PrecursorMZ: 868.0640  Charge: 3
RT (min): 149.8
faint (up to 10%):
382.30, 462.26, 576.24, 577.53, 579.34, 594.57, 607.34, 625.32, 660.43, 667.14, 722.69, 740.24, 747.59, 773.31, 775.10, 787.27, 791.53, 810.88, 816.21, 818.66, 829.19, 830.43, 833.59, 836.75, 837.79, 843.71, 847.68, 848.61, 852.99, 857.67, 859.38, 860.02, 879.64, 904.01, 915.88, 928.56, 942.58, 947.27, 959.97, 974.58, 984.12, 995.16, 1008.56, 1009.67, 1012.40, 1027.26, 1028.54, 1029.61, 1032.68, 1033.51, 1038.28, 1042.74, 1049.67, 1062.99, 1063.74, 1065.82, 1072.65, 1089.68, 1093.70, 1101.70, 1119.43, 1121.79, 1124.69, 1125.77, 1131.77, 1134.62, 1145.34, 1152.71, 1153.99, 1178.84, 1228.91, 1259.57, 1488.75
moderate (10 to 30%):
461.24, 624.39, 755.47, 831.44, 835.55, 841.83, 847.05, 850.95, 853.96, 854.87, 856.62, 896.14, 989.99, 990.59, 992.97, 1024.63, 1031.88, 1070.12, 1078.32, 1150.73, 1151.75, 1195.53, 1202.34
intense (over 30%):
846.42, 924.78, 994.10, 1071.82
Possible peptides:
#1 [+43.0058]-GVNFYMPEDVLVADDFSNDANVK - outside chance
Peak identities:
660.43	y6+
924.78	y17++
989.99	y18++ +M
1071.82	y19++ +Y
1145.34	y20++ +F
1202.34	y21++ +N
461.24	b4+
624.39	b5+ +Y
755.47	b6+ +M
740.24	b13++
1195.53	b10+ or y11+
462.26	b4+ iso1
625.32	b5+ iso1

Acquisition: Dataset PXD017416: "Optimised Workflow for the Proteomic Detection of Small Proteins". The sample material stems from Bacillus subtilis subsp. subtilis str. 168. Sample conditions: strain: 168 trp+; material: cells; extract: Lys-C digest; method: LTQ Orbitrap Elite, CID. Tandem mass spectra were obtained by CID. Fragment tolerance: 0.5 m/z.